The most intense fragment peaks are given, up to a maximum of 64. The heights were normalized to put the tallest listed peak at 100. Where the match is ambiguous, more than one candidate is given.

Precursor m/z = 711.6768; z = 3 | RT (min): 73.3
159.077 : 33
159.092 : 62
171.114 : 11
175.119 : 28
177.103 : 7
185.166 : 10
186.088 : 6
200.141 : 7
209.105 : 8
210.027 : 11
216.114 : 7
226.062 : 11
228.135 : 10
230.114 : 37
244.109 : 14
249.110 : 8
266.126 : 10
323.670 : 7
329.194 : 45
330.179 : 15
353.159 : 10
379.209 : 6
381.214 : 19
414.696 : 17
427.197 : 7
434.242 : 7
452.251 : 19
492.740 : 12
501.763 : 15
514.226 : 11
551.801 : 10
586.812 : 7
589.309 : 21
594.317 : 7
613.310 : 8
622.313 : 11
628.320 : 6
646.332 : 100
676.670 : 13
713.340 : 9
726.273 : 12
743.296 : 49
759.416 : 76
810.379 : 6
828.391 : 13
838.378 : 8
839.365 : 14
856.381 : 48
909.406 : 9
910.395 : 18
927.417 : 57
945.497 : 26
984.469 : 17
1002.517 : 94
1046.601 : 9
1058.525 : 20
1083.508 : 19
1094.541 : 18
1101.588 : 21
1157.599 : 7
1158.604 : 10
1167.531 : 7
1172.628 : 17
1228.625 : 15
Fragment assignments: 646.332 y6, 1002.517 y9, 759.416 y7, 159.092 W immonium, 230.114 b3, 159.077 b2, 945.497 y8, 1101.588 y10, 589.309 y5, 452.251 y4, 381.214 y3, 1172.628 y11, 501.763 y9^2+, 244.109 int(GW), 171.114 int(GI), 228.135 int(AVG), 353.159 int(GHAS), 266.126 int(GHA), 209.105 int(HA), 323.670 y6^2+, 586.812 y11^2+, 216.114 int(GW-CO), 434.242 y4-H2O, 628.320 y6-H2O, 379.209 int(LGHA)
Proposed peptide: TGAMNSGD[Carbamidomethyl]GIAVGWLGHASFK
Assignment confidence: 0.60
Lower-ranked matches: TGAM[Carbamidomethyl]NSGDGIAVGWLGHASFK (confidence 0.10); other (confidence 0.30)

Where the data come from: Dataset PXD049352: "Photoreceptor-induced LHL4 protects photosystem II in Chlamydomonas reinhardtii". Sample from Chlamydomonas reinhardtii. Digest: trypsin. The experiment used Orbitrap Exploris 480 as its mass spectrometer.